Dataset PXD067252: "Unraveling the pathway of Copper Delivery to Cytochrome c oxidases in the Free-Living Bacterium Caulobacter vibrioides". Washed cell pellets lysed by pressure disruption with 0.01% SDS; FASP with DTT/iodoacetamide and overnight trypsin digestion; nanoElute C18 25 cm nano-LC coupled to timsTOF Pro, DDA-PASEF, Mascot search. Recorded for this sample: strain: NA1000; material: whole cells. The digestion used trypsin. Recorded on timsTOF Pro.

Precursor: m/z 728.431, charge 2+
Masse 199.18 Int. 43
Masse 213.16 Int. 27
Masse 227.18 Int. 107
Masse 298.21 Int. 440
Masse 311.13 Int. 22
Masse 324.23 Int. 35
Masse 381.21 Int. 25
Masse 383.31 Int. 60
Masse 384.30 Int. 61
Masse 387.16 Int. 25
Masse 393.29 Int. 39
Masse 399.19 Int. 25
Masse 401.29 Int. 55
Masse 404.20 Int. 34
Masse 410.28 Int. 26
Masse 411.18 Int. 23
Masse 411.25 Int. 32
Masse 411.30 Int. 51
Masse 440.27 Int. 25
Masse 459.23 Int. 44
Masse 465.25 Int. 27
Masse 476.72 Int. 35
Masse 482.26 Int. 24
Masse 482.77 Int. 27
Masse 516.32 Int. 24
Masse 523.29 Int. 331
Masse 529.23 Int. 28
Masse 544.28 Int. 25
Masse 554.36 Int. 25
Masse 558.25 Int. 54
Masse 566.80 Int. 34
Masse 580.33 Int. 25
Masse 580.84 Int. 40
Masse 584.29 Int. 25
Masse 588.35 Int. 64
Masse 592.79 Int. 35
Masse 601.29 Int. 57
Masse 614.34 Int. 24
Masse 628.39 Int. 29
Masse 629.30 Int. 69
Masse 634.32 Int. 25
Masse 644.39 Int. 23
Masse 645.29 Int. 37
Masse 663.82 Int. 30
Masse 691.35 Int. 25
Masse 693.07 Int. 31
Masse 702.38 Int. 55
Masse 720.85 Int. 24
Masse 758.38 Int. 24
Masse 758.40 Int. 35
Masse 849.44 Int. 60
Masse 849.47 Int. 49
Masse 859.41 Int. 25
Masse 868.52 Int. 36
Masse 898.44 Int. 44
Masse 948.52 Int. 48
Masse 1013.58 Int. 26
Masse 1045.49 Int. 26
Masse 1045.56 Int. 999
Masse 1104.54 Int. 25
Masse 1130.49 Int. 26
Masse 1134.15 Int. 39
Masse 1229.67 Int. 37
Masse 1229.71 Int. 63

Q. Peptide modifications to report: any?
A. No, none to report.

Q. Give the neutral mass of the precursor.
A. 1454.847 Da, where the mass equals 2 times (m/z − 1.00728).

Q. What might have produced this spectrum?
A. LLALPVFDADLLR
P(correct): 0.99

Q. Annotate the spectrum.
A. 401.29 y3, 516.32 y4, 702.38 y6, 849.44 y7, 948.52 y8, 1045.56 y9, 523.29 y9++, 1229.67 y11, 227.18 b2, 298.21 b3, 411.30 b4, 393.29 b4-H2O, 199.18 a2

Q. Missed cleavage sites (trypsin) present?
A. Missed sites: 0.

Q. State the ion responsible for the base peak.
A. m/z: 1045.56 | Ion: y9 | Description: the last 9 residues (PVFDADLLR), charge 1+

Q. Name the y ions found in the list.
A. y3, y4, y6, y7, y8, y9 and y11.